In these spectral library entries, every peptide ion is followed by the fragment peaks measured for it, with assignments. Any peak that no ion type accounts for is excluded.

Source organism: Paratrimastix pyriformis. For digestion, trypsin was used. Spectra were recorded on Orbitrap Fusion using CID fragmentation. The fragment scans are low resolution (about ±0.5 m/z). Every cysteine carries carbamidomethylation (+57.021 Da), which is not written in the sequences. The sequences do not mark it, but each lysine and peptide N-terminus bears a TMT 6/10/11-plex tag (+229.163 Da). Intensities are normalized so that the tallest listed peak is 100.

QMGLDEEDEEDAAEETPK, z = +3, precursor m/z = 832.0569
376.3 10 y1
473.4 77 y2
474.3 16 y2 isotope
489.2 5 b2
574.3 19 y3
575.4 5 y3 isotope
638.9 5 b9^2
659.4 10 b4
685.4 8 y4-H2O
703.4 19 y4
704.4 5 y4 isotope
761.1 17 b11^2
774.5 5 b5
796.1 10 b12^2 or y12^2
814.5 11 y5-H2O
815.4 4 y5-H2O isotope
896.3 7 b14^2
903.5 8 y6 or b6
961.3 26 b15^2
1011.9 100 b16^2
1032.6 6 b7
1276.7 4 b9
1662.8 5 b13
How sure: 0.99